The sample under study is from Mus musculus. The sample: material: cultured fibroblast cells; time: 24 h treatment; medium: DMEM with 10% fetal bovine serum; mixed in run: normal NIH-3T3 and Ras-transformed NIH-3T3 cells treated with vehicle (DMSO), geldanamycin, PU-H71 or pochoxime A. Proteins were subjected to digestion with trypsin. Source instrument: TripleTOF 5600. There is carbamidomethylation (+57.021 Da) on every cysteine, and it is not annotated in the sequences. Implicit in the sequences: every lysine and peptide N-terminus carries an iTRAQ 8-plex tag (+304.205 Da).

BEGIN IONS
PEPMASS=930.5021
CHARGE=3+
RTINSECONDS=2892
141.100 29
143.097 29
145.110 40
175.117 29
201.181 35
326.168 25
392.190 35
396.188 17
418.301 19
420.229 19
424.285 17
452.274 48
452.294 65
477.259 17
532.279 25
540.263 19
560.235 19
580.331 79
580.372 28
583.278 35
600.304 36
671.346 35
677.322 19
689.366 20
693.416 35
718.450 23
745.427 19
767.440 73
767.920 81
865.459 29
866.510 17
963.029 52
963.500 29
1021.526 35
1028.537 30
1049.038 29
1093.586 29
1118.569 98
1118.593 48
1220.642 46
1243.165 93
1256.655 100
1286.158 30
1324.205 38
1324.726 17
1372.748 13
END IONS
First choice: FQIGDYLDIAITPPNRAPPSSGR
Certainty: high, 90%
PTMs: only the fixed ones
Chemical formula: C118[13C]7H197N34[15N]O37
Precursor mass error: +1.1 ppm
Explained intensity: 45%
Backbone bonds with an ion: 9 of 22
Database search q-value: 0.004
Residues the ladder does not order: G4-D5, L7-D8, I9-R16, P18-G22
Fragment annotation: y1 175.117 | y6 600.304 | y7 671.346 | y15^2 767.440 | y18^2 963.029 | y20^2 1049.038 | b1 452.274 | b2 580.331 | b3 693.416 | b5 865.459 | b6 1028.537 | b8 1256.655 | y6-17 583.278 | y10-17 1021.526 | y11-17 1118.569 | a1 424.285